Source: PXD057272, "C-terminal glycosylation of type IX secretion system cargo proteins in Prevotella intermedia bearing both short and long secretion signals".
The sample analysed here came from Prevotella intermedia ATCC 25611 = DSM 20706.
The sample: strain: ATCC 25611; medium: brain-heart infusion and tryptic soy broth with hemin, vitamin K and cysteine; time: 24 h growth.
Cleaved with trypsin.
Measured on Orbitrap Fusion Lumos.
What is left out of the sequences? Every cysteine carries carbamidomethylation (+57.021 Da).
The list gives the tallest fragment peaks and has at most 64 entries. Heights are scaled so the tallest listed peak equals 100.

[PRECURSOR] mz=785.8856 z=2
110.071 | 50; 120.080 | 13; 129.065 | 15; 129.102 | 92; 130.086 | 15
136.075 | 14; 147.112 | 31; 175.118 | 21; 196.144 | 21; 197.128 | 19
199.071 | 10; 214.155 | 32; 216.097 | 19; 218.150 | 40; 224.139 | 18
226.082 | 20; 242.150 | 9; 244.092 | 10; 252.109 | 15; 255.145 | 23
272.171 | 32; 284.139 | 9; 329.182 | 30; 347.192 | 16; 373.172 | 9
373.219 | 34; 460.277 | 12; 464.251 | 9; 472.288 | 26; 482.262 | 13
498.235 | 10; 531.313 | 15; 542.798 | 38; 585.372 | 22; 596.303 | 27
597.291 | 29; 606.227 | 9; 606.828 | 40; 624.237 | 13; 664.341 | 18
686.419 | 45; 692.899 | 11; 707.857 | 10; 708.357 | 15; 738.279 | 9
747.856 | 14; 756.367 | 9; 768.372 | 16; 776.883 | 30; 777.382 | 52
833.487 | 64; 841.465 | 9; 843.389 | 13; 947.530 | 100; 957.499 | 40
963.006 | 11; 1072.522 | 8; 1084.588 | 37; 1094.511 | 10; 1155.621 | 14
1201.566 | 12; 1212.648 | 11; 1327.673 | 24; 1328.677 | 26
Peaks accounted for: y(1) +R (175.118) | y(2) +P (272.171) | y(3) +T (373.219) | y(4) +V (472.288) | y(5) +I (585.372) | y(6) +T (686.419) | y(7) +F (833.487) | y(8) +N (947.530) | y(9) +H (1084.588) | y(9)++ (542.798) | y(10) +A (1155.621) | y(11) +G (1212.648) | y(11)++ (606.828) | y(2)-NH3 (255.145) | precursor-H2O++ (776.883) | precursor-NH3++ (777.382) | internal GA (129.065) | internal HN (252.109) | imm H (110.071) | imm F (120.080)
Sequence: [Carbamyl]-NSNGAHNFTIVTPR (prob. 75%) / anything else (prob. 25%)
Measured neutral mass: 1569.757 Da